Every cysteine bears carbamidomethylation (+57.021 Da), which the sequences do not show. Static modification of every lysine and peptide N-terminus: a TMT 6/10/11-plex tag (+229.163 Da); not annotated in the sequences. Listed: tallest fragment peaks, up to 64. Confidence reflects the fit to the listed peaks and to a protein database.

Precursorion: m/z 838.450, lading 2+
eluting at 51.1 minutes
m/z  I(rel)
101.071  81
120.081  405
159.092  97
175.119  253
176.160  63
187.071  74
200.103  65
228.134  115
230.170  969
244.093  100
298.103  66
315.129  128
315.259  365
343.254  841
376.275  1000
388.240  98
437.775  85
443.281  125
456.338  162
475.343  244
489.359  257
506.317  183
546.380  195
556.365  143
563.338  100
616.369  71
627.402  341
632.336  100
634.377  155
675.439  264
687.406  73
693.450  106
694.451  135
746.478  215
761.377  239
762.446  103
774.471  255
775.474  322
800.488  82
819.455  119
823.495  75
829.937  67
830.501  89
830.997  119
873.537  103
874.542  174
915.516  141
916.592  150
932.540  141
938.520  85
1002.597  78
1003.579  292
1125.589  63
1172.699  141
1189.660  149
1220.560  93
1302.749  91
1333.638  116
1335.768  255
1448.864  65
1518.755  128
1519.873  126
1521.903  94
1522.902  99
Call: LLCALDETLNER
Probability correct: 0.99
Calculated mass: 1674.8814 Da; Share of listed intensity explained: 30%; Backbone bonds with an ion: 8 of 11; Source protein: histidine kinase (E8L03_09910, A0ABX6NGQ6); Position in protein: 141-152; Organism: Oceanidesulfovibrio marinus; Stretches of unproven order: T8-E11
Interpreted peaks:
175.119 → y1+
230.170 → intact tag
315.259 → a1+
343.254 → b1+
456.338 → b2+
616.369 → b3+
632.336 → y5+
687.406 → b4+
761.377 → y6+
800.488 → b5+
829.937 → precursor-NH3++
915.516 → b6+
1220.560 → y10+
1333.638 → y11+

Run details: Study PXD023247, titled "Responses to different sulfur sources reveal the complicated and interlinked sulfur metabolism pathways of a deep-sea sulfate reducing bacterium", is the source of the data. Sample: Oceanidesulfovibrio marinus. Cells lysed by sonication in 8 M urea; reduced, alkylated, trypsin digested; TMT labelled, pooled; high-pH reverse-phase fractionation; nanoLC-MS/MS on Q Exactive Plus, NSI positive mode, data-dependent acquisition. Experimental condition: run type: fraction series; strain: CS1; material: cells. Proteins were subjected to digestion with trypsin. Instrument used: Q Exactive Plus. Fragmentation used: HCD.